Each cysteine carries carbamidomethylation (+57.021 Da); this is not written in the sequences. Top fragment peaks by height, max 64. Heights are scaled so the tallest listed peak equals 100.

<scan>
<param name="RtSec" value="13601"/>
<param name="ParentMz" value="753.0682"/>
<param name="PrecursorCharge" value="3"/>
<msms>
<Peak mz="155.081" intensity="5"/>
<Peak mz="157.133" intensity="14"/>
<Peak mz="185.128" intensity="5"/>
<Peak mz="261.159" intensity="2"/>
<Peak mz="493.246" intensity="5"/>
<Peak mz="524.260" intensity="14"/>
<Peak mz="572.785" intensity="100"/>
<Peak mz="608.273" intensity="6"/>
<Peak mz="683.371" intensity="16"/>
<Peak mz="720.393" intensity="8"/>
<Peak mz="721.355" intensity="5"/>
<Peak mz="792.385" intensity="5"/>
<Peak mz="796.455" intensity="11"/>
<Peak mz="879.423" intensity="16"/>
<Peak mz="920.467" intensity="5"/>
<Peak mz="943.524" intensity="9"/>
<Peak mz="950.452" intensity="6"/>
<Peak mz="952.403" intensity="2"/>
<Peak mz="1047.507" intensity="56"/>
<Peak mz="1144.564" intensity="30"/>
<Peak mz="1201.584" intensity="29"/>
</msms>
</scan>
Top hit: AIEQAGLIFLGPPASAIDAMGSK
How sure: 99%
Chemical formula: C101H165N25O31S
Explained intensity: 96%
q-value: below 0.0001
From protein: Biotin carboxylase (mccA, Q88FM2)
Residues: 98-120
Organism: Pseudomonas putida
Residues whose order the peaks leave open: A1-I2, E3-L7, A19-K23
Assigned peaks:
493.246	y5
608.273	y6
721.355	y7
792.385	y8
879.423	y9
950.452	y10
1047.507	y11
524.260	y11 2+
1144.564	y12
572.785	y12 2+
1201.584	y13
185.128	b2
683.371	b7
796.455	b8
943.524	b9
157.133	a2
155.081	int(GP)
261.159	int(IF)

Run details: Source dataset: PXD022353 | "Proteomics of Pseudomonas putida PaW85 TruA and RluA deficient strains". Species sampled: Pseudomonas putida KT2440. Proteolytic enzyme: trypsin. Tandem mass spectra were obtained on LTQ Orbitrap XL.